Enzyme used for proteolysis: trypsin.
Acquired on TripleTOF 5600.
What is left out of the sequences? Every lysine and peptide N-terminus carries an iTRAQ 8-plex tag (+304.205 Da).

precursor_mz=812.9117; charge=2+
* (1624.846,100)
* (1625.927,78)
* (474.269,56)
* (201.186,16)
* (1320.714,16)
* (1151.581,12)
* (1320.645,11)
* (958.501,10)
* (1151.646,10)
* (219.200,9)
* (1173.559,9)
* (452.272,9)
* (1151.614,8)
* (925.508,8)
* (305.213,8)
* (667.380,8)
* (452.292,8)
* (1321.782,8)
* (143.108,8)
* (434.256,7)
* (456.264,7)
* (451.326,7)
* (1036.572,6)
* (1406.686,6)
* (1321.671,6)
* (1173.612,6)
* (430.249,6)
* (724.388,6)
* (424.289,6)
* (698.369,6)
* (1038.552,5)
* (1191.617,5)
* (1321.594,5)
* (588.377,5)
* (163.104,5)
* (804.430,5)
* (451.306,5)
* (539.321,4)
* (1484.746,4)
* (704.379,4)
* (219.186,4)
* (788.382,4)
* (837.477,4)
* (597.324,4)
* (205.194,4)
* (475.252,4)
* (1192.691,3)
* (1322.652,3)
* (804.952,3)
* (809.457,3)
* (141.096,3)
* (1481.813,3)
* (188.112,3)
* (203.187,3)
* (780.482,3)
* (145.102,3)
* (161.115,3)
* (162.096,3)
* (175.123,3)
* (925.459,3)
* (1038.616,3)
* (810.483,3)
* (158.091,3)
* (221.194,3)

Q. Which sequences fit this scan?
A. FSQGLAQDPTTR
Posterior probability: 0.99

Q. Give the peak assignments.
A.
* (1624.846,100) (n/a)
* (1625.927,78) (n/a)
* (474.269,56) (y4)
* (201.186,16) (n/a)
* (1320.714,16) (n/a)
* (1151.581,12) (n/a)
* (1320.645,11) (n/a)
* (958.501,10) (y9)
* (1151.646,10) (n/a)
* (219.200,9) (n/a)
* (1173.559,9) (n/a)
* (452.272,9) (b1)
* (1151.614,8) (b8)
* (925.508,8) (n/a)
* (305.213,8) (tag ion)
* (667.380,8) (b3)
* (452.292,8) (n/a)
* (1321.782,8) (n/a)
* (143.108,8) (n/a)
* (434.256,7) (n/a)
* (456.264,7) (y4-H2O)
* (451.326,7) (n/a)
* (1036.572,6) (b7)
* (1406.686,6) (n/a)
* (1321.671,6) (n/a)
* (1173.612,6) (n/a)
* (430.249,6) (n/a)
* (724.388,6) (b4)
* (424.289,6) (a1)
* (698.369,6) (n/a)
* (1038.552,5) (n/a)
* (1191.617,5) (n/a)
* (1321.594,5) (n/a)
* (588.377,5) (n/a)
* (163.104,5) (n/a)
* (804.430,5) (p-NH3++)
* (451.306,5) (n/a)
* (539.321,4) (b2)
* (1484.746,4) (n/a)
* (704.379,4) (n/a)
* (219.186,4) (n/a)
* (788.382,4) (y7)
* (837.477,4) (b5)
* (597.324,4) (n/a)
* (205.194,4) (n/a)
* (475.252,4) (n/a)
* (1192.691,3) (n/a)
* (1322.652,3) (n/a)
* (804.952,3) (n/a)
* (809.457,3) (n/a)
* (141.096,3) (n/a)
* (1481.813,3) (n/a)
* (188.112,3) (n/a)
* (203.187,3) (n/a)
* (780.482,3) (n/a)
* (145.102,3) (n/a)
* (161.115,3) (n/a)
* (162.096,3) (n/a)
* (175.123,3) (n/a)
* (925.459,3) (n/a)
* (1038.616,3) (n/a)
* (810.483,3) (n/a)
* (158.091,3) (y1-NH3)
* (221.194,3) (n/a)

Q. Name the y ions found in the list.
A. y4, y7 and y9.

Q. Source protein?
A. Photosystem I P700 chlorophyll a apoprotein A1 (Ahy_A08g038876, A0A445BUM3), residues 826 to 837 (shared; other genes: 10).

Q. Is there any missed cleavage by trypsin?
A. No site was missed.

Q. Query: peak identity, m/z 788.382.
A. You are looking at y7 at m/z 788.382, which corresponds to the last 7 residues (AQDPTTR), charge 1+.